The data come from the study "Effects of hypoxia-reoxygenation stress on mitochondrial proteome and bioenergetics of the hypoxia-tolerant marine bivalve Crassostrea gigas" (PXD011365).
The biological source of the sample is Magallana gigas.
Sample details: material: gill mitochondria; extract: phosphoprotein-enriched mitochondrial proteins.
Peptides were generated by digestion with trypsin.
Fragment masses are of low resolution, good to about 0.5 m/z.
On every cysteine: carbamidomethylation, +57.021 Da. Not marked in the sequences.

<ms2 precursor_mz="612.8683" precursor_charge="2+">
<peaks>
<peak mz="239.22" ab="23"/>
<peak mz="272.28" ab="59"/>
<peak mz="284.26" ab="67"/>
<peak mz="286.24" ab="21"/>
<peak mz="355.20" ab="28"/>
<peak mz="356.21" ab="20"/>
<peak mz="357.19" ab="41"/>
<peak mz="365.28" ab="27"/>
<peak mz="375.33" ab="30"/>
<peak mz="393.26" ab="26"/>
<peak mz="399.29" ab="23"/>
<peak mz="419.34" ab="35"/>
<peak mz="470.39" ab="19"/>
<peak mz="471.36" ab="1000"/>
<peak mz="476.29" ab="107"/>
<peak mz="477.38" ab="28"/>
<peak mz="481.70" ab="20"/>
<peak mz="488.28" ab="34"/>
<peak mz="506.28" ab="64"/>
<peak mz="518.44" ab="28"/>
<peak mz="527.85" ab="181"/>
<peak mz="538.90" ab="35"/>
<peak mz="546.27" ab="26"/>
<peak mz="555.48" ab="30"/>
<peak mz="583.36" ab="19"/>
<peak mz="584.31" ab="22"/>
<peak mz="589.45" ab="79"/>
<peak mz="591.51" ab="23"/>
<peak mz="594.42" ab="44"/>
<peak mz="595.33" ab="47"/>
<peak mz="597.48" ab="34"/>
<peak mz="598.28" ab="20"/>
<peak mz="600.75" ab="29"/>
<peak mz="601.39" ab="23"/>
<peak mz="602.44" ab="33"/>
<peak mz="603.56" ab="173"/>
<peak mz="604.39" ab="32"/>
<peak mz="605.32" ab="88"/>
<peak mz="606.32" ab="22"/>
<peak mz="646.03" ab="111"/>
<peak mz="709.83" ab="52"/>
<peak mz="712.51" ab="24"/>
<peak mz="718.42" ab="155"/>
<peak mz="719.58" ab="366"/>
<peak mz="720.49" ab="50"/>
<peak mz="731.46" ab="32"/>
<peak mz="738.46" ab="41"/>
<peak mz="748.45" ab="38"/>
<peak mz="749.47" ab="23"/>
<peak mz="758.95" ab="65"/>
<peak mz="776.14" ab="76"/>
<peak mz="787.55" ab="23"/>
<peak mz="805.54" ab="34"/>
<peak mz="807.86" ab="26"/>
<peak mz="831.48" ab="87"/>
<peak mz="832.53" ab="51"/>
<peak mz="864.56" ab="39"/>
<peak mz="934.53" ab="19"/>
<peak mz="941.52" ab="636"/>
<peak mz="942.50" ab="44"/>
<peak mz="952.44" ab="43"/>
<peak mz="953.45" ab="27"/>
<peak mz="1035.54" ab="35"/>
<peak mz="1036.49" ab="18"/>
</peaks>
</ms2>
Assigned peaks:
284.26,b3
375.33,y3
470.39,y4-H2O
471.36,y8^2
476.29,b5-H2O
477.38,b5-H2O isotope
488.28,y4
527.85,y9^2
602.44,y5
603.56,p-H2O^2
605.32,b6-H2O
606.32,b6-H2O isotope
719.58,b7-H2O
731.46,y6
941.52,y8
942.50,y8 isotope
Call: GIIPLENISIR 0.99
Modifications: none | Formula: C55H97N15O16 | Theoretical neutral mass: 1223.7238 Da | Mass error: -1.4 ppm | Intensity explained: 60% | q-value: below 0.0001 | Neutral mass: 1223.722 Da | Order not fixed by the main ion series: G1-I2, P4-L5, S9-R11